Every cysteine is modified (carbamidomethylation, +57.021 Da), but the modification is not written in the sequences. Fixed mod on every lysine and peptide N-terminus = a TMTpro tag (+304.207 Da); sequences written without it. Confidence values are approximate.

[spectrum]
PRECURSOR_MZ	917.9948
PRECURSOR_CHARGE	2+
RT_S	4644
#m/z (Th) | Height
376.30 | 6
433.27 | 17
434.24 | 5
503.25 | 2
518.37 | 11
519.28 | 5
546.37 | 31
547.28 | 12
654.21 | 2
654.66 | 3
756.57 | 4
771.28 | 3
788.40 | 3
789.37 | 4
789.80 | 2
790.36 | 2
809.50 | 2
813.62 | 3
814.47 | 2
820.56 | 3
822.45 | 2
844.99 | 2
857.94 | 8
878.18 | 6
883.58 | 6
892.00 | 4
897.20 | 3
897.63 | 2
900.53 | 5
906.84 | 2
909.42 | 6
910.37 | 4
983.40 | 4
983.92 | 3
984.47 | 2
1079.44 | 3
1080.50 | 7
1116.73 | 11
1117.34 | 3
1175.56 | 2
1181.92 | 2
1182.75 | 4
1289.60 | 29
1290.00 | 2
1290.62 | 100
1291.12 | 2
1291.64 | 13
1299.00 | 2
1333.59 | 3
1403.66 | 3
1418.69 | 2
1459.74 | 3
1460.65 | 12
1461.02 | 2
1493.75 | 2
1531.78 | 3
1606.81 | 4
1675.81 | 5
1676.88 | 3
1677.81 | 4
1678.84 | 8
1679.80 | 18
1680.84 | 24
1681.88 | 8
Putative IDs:
1. AGIPLGLGGYECAPR - 0.99
Modified residues: only the fixed ones
Elemental formula: C75[13C]7H132N20[15N]2O23S
Calculated monoisotopic mass: 1833.9732 Da
Bond coverage: 7 of 14
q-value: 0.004
Species: Streptomyces formicae
Fragment matches:
y_4: 503.25
y_8: 909.42
y_10: 1079.44
y_12: 1289.60
y_14: 1459.74
b_1: 376.30
b_2: 433.27
b_3: 546.37
b_5: 756.57
b_6: 813.62
y_11-NH3: 1175.56
a_3: 518.37
b_2 13C: 434.24
b_3 13C: 547.28
y_8 13C: 910.37

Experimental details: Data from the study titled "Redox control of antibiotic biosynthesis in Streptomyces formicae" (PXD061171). Species sampled: Streptomyces formicae. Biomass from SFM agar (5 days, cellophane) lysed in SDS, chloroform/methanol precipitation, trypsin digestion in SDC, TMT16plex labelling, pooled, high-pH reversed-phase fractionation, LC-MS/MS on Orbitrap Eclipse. Experimental condition: material: whole-cell biomass; medium: SFM agar; time: 5 days growth. Proteolysis: trypsin. The mass spectrometer used was Orbitrap Eclipse, with CID as the fragmentation method. Fragment tolerance: 0.5 m/z.